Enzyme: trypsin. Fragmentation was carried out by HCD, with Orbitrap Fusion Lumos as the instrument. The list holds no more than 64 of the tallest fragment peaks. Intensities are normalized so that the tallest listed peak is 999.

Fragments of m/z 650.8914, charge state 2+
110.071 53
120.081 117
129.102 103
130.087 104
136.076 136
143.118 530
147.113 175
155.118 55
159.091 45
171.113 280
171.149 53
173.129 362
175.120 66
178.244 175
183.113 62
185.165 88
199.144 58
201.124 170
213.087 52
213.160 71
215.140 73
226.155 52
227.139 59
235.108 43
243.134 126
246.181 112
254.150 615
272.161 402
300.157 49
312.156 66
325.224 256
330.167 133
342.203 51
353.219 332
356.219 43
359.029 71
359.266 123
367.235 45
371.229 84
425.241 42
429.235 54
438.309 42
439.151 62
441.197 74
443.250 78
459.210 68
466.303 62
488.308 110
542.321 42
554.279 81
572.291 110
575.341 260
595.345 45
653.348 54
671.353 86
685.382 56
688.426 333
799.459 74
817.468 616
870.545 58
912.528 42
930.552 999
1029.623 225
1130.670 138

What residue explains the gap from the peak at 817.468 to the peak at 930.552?
Here the gap is 113.084, a match for leucine or isoleucine (L/I) with its residue mass of 113.084.

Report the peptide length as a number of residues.
Number of residues: 12.

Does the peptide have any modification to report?
No, none.

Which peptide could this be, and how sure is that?
GLTVLELSELVK
Confidence in the match: high, 99%

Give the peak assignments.
m/z 147.113: y1
m/z 246.181: y2
m/z 359.266: y3
m/z 488.308: y4
m/z 575.341: y5
m/z 688.426: y6
m/z 817.468: y7
m/z 930.552: y8
m/z 1029.623: y9
m/z 1130.670: y10
m/z 171.113: b2
m/z 272.161: b3
m/z 371.229: b4
m/z 129.102: y1-H2O
m/z 130.087: y1-NH3
m/z 799.459: y7-H2O
m/z 254.150: b3-H2O
m/z 353.219: b4-H2O
m/z 466.303: b5-H2O
m/z 595.345: b6-H2O
m/z 143.118: a2
m/z 173.129: internal TV-CO
m/z 183.113: internal TV-H2O
m/z 185.165: internal VL-CO
m/z 201.124: internal TV
m/z 213.160: internal VL
m/z 215.140: internal LT
m/z 243.134: internal LE
m/z 312.156: internal ELS-H2O
m/z 330.167: internal ELS
m/z 342.203: internal VLE
m/z 356.219: internal LEL
m/z 429.235: internal SELV
m/z 443.250: internal TVLE
m/z 459.210: internal ELSE